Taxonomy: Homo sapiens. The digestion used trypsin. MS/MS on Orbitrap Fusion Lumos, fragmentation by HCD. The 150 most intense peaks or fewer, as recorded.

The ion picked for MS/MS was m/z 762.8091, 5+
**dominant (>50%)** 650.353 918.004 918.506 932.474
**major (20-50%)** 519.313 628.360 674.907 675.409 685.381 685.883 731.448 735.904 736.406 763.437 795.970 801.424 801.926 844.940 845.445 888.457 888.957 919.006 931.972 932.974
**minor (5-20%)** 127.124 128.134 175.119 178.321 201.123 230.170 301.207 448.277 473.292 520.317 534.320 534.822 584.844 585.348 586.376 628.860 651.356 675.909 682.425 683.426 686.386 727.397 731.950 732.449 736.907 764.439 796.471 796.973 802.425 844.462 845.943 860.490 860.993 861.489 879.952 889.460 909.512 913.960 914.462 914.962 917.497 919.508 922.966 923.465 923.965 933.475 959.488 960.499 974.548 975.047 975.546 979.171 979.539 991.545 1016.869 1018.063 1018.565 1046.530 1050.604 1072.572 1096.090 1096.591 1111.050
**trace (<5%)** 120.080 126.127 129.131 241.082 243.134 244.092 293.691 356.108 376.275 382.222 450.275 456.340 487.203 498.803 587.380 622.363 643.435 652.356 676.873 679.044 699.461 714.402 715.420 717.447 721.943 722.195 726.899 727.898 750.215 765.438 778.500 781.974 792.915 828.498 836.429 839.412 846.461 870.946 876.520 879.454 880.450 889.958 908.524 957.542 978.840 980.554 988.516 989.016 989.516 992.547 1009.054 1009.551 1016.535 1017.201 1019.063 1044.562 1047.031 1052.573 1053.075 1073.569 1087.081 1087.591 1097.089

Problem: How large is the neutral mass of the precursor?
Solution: 3809.009 Da; that is (m/z − 1.00728) times 5.

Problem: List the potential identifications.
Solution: [TMT6plex]-AFAMIIDK[TMT6plex]LEEDISSSMTNSTAASRPPVTLR
Confidence: near certain, 99%
Next best: none

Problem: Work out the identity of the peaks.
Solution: 120.080 -> imm. F, 126.127 -> reporter, 127.124 -> reporter, 128.134 -> reporter, 129.131 -> reporter, 175.119 -> y1, 201.123 -> int(IS), 230.170 -> tag ion, 243.134 -> int(LE), 301.207 -> b1, 448.277 -> b2, 473.292 -> int(DK[TMT6plex]), 487.203 -> int(LEED), 498.803 -> y9(2+), 519.313 -> b3, 520.317 -> b3+i, 534.320 -> y10(2+), 534.822 -> y10(2+)+i, 584.844 -> y11(2+), 585.348 -> y11(2+)+i, 586.376 -> int(IDK[TMT6plex]), 587.380 -> int(IDK[TMT6plex])+i, 628.360 -> y12(2+), 628.860 -> y12(2+)+i, 650.353 -> b4, 651.356 -> b4+i, 652.356 -> b4+2i, 674.907 -> b8(2+), 675.409 -> b8(2+)+i, 675.909 -> b8(2+)+2i, 676.873 -> y13-NH3(2+), 682.425 -> y6, 683.426 -> y6+i, 685.381 -> y13(2+), 685.883 -> y13(2+)+i, 686.386 -> y13(2+)+2i, 699.461 -> int(IIDK[TMT6plex]), 715.420 -> int(DK[TMT6plex]LE), 726.899 -> y14-H2O(2+), 727.397 -> y14-NH3(2+), 727.898 -> y14-NH3(2+)+i, 731.448 -> b9(2+), 731.950 -> b9(2+)+i, 732.449 -> b9(2+)+2i, 735.904 -> y14(2+), 736.406 -> y14(2+)+i, 736.907 -> y14(2+)+2i, 792.915 -> y15-NH3(2+), 795.970 -> b10(2+), 796.471 -> b10(2+)+i, 796.973 -> b10(2+)+2i, 801.424 -> y15(2+), 801.926 -> y15(2+)+i, 802.425 -> y15(2+)+2i, 836.429 -> y16-NH3(2+), 844.940 -> y16(2+), 845.445 -> y16(2+)+i, 845.943 -> y16(2+)+2i, 860.490 -> b11(2+), 860.993 -> b11(2+)+i, 861.489 -> b11(2+)+2i, 876.520 -> b6, 879.454 -> y17-H2O(2+), 879.952 -> y17-NH3(2+), 880.450 -> y17-NH3(2+)+i, 888.457 -> y17(2+), 888.957 -> y17(2+)+i, 889.460 -> y17(2+)+2i, 889.958 -> y17(2+)+3i, 908.524 -> y8-NH3, 918.004 -> b12(2+), 918.506 -> b12(2+)+i, 919.006 -> b12(2+)+2i, 919.508 -> b12(2+)+3i, 922.966 -> y18-H2O(2+), 923.465 -> y18-H2O(2+)+i, 923.965 -> y18-H2O(2+)+2i, 931.972 -> y18(2+), 932.474 -> y18(2+)+i, 932.974 -> y18(2+)+2i, 933.475 -> y18(2+)+3i, 974.548 -> b13(2+), 975.047 -> b13(2+)+i, 975.546 -> b13(2+)+2i, 978.840 -> y25(3+), 979.171 -> y25(3+)+i, 988.516 -> y19(2+), 989.016 -> y19(2+)+i, 989.516 -> y19(2+)+2i, 991.545 -> b7, 992.547 -> b7+i, 1009.054 -> b14-H2O(2+), 1009.551 -> b14-H2O(2+)+i, 1016.535 -> y26(3+), 1016.869 -> y26(3+)+i, 1017.201 -> y26(3+)+2i, 1018.063 -> b14(2+), 1018.565 -> b14(2+)+i, 1019.063 -> b14(2+)+2i, 1050.604 -> y10-NH3, 1052.573 -> b15-H2O(2+), 1053.075 -> b15-NH3(2+), 1096.090 -> b16-H2O(2+), 1096.591 -> b16-NH3(2+), 1097.089 -> b16-NH3(2+)+i

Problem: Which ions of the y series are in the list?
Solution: y1, y6, y9, y10, y11, y12, y13, y14, y15, y16, y17, y18, y19, y25 and y26.

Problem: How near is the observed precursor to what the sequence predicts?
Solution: Calc. m/z 762.8095, error -0.5 ppm.

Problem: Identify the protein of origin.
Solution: Poly(rC)-binding protein 2 (PCBP2, Q15366), residues 71 to 101.